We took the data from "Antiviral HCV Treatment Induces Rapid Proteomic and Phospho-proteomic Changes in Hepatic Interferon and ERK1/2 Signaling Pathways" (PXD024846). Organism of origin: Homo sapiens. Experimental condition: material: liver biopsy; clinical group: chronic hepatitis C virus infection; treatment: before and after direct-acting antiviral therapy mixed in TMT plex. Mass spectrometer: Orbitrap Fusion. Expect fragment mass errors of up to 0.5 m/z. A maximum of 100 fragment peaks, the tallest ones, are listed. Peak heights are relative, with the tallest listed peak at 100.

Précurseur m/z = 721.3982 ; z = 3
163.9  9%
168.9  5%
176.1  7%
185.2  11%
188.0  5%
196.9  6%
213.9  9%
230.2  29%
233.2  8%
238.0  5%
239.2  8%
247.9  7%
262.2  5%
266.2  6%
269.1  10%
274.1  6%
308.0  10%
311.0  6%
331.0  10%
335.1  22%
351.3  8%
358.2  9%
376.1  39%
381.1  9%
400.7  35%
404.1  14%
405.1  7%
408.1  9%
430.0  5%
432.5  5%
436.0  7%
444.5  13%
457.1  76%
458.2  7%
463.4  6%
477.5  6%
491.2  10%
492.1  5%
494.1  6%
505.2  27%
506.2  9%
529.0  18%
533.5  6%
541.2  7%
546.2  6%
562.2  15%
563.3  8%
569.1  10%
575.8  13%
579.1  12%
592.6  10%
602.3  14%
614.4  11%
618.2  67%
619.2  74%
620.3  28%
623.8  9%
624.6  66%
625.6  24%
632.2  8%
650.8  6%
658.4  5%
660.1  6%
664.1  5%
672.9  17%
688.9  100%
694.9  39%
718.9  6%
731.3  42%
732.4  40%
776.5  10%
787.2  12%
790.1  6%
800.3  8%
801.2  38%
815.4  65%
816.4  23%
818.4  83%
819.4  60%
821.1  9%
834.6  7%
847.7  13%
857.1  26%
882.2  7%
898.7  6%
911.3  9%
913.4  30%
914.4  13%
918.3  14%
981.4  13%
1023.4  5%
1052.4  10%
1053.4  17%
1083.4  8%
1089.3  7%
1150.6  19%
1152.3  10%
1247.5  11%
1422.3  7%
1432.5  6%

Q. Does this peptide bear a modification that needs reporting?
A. Yes, the peptide carries a TMT 6/10/11-plex tag on the N-terminus, phosphorylation on S9 and a TMT 6/10/11-plex tag on K15.

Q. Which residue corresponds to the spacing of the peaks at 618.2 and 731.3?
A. The residue matching the gap of 113.1 is leucine or isoleucine (L/I), residue mass 113.1.

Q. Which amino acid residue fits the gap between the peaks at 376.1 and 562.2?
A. A difference of 186.1 is observed; it matches tryptophan (W), residue mass 186.1.

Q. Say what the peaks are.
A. 358.2 is b1 or y1-H2O; 376.1 is y1; 408.1 is y5 2+; 491.2 is y7-H3PO4 2+; 505.2 is b2; 506.2 is b2 isotope; 562.2 is y2; 575.8 is y8 2+; 602.3 is y3-NH3; 618.2 is b3; 619.2 is y3; 620.3 is y3 isotope; 623.8 is y10-H3PO4 2+; 624.6 is y9 2+; 672.9 is y10 2+; 688.9 is p-H3PO4 3+; 731.3 is b4; 801.2 is b13 2+; 815.4 is y5; 816.4 is y5 isotope; 818.4 is b5; 1150.6 is y8; 1247.5 is y9

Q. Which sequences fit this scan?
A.
* [+229.1629]-QFLISPPAS[+79.9663]PPVGWK[+229.1629] (0.99)

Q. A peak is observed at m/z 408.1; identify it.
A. m/z 408.1, ion y5 2+, the last 5 residues (PVGWK), charge 2+.

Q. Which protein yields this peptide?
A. Calcipressin-1 (RCAN1, P53805), residues 159 to 173 (shared; other genes: 1).

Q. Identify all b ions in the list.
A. b2, b3, b4, b5 and b13.